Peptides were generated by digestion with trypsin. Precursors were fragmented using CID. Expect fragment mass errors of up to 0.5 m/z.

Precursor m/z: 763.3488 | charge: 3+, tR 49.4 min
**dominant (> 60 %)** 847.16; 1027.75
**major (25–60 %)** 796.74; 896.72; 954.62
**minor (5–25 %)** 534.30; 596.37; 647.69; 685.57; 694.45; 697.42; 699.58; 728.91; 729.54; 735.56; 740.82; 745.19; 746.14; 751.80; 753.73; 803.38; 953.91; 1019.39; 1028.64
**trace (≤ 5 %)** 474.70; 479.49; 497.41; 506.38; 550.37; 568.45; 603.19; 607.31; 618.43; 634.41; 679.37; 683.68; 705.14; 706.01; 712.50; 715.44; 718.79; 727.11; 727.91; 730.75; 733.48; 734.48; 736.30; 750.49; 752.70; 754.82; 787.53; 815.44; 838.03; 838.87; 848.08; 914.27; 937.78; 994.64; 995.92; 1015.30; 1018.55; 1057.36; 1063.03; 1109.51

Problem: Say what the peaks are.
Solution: 694.45 -> y6, 994.64 -> y9, 1109.51 -> y10, 796.74 -> y15++, 847.16 -> y16++, 896.72 -> y17++, 953.91 -> y18++, 1027.75 -> y19++, 685.57 -> y19+++, 497.41 -> b4, 596.37 -> b5, 697.42 -> b6

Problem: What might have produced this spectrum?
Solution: YAFDVTAPGEKDGQDM(ox)TELGK (confidence 99%)